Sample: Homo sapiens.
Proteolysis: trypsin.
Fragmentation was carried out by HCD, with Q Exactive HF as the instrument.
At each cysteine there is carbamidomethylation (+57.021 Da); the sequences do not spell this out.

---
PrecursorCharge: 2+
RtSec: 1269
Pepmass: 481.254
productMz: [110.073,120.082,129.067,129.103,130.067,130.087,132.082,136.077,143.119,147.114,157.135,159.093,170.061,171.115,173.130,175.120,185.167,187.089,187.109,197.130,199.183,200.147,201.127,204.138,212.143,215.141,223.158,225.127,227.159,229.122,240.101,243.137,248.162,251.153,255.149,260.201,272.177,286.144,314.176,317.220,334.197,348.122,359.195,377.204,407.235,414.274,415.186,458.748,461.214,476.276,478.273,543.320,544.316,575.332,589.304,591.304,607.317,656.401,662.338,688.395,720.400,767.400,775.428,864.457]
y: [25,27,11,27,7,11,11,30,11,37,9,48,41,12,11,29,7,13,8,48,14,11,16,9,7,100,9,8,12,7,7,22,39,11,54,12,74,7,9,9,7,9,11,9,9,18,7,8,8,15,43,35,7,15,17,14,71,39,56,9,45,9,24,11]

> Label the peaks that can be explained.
{"a2": 272.177, "y6": 662.338, "imm W": 159.093, "y2": 248.162, "y1": 147.114, "y1-H2O": 129.103, "y7": 775.428, "y4": 476.276, "y5": 591.304, "y1-NH3": 130.087, "y3-H2O": 359.195, "y3": 377.204, "internal-ADVE": 415.186, "internal-ADV": 286.144}

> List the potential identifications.
WIADVETK, probability 0.99

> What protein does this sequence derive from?
E3 ISG15--protein ligase HERC5 (HERC5, Q9UII4), residues 399 to 406.

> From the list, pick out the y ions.
y1, y2, y3, y4, y5, y6 and y7.